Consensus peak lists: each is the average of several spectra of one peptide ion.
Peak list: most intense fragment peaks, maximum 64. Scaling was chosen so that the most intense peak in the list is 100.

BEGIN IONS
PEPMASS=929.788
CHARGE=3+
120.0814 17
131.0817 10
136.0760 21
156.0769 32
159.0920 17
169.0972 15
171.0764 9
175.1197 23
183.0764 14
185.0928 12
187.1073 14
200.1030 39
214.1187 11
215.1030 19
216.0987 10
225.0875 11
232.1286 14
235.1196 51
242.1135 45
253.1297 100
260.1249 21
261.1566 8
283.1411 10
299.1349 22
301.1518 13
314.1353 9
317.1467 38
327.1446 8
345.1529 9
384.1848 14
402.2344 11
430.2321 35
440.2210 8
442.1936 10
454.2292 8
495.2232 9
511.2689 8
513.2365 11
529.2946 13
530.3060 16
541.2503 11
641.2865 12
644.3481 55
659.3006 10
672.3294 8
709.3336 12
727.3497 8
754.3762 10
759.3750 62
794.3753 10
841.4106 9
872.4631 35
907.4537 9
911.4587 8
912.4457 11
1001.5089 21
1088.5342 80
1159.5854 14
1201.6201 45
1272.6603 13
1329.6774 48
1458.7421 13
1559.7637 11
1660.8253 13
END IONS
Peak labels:
* 175.12 = y1
* 283.14 = internal AQT-H2O
* 301.15 = internal AQT
* 530.31 = y4
* 644.35 = y5
* 759.38 = y6
* 841.41 = b17-H2O 2+
* 872.46 = y7
* 1001.51 = y8
* 1088.53 = y9
* 1201.62 = y10
* 1272.66 = y11
* 1458.74 = y13
* 1559.76 = y14
* 1660.83 = y15
Best match: RN(+0.98)ANDGISVAQTTEGALSEIN(+0.98)NNLQR [0.40]; or RNAN(+0.98)DGISVAQTTEGALSEIN(+0.98)NNLQR [0.35]; or R(+0.98)NANDGISVAQTTEGALSEIN(+0.98)NNLQR [0.10]
The site of the modification is ambiguous.
From protein: Flagellin (fliC, P04949)
Residues: 66-91
Species: Escherichia coli

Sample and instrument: Sample origin: Escherichia coli. The experiment used HCD for fragmentation.